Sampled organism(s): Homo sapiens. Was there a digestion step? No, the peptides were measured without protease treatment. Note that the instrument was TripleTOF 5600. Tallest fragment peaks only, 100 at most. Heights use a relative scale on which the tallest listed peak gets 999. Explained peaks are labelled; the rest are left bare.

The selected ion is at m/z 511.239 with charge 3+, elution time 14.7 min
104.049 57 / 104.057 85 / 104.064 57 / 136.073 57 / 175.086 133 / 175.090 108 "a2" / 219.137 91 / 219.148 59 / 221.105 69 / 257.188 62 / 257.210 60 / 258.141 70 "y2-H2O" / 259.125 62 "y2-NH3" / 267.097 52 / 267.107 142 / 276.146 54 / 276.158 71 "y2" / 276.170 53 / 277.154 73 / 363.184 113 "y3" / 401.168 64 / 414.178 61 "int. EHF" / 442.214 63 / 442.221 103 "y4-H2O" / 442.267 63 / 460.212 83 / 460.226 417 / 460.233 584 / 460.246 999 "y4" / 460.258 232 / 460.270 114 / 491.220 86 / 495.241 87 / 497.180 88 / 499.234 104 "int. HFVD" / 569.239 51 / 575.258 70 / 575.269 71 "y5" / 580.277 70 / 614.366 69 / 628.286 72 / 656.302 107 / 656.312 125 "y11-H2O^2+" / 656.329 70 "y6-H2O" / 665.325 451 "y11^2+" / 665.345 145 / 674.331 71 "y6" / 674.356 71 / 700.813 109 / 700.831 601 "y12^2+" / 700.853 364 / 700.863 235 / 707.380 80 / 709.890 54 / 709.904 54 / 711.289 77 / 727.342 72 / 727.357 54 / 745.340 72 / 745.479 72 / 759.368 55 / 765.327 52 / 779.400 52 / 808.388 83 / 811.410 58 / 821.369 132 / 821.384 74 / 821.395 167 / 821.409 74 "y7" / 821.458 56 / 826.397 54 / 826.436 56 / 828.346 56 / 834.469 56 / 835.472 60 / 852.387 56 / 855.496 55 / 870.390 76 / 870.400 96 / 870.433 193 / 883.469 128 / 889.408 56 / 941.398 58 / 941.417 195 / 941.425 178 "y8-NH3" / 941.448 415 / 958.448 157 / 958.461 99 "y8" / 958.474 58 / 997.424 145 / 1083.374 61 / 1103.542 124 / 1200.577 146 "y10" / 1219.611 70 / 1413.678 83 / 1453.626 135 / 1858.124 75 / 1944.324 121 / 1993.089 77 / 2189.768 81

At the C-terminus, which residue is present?
It is lysine (K).

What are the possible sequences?
MAEIEHFVDPSEK
Certainty: confident

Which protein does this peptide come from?
Glycine--tRNA ligase (GARS1, P41250), residues 348 to 360.